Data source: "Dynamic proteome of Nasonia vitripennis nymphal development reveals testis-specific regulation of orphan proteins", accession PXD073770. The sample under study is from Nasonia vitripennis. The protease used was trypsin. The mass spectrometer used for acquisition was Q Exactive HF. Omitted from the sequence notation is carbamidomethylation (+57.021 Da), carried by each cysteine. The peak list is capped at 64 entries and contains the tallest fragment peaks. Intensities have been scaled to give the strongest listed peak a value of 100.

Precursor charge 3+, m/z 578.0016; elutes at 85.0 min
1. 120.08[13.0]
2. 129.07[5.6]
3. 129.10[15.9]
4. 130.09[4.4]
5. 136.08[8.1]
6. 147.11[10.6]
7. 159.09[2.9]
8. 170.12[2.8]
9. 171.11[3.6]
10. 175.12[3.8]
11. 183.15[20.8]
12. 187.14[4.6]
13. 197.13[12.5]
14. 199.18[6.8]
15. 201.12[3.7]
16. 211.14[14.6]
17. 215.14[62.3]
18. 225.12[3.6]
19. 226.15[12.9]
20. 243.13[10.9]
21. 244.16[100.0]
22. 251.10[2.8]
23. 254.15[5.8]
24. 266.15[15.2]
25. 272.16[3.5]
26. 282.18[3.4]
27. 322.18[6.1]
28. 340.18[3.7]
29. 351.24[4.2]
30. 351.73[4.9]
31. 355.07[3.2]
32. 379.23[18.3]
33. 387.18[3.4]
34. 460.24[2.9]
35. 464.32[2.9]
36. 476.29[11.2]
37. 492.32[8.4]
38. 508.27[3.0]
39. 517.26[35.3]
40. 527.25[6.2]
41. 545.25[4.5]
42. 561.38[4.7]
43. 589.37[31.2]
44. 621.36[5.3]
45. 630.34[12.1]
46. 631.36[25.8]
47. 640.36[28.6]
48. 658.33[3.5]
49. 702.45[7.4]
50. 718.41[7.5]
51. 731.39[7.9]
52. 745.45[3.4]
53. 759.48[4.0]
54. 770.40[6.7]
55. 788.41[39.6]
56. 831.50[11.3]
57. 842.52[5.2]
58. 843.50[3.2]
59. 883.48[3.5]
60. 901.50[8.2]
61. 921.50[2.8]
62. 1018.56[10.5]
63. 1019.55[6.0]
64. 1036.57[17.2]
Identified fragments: 129.10 [y1-H2O], 130.09 [y1-NH3], 147.11 [y1], 171.11 [int. LG], 183.15 [int. IP-CO], 211.14 [int. IP], 215.14 [a2], 225.12 [b2-H2O], 226.15 [y2-H2O], 243.13 [b2], 244.16 [y2], 254.15 [int. LGT-H2O], 266.15 [int. PPA], 272.16 [int. LGT], 282.18 [int. PAL], 322.18 [b3-H2O], 340.18 [b3], 379.23 [int. LPPA], 387.18 [int. LGTD], 460.24 [y4], 476.29 [int. PLPPA], 492.32 [int. PPALL], 517.26 [y5], 589.37 [int. PLPPAL], 630.34 [y6], 631.36 [y13-H2O^2+], 640.36 [y13^2+], 718.41 [b7], 731.39 [y7], 770.40 [y8-H2O], 788.41 [y8], 831.50 [b8], 883.48 [y9-H2O], 901.50 [y9]
Peptide: EIPLPPALLGTLGTDPK (99%)
PTMs: none | Calculated monoisotopic mass: 1730.9818 Da | Mass error: +0.7 ppm | Bond coverage: 12 of 16 | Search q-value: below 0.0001 | Species: Nasonia vitripennis | Stretches of unproven order: E1-I2, P5-A7, T14-D15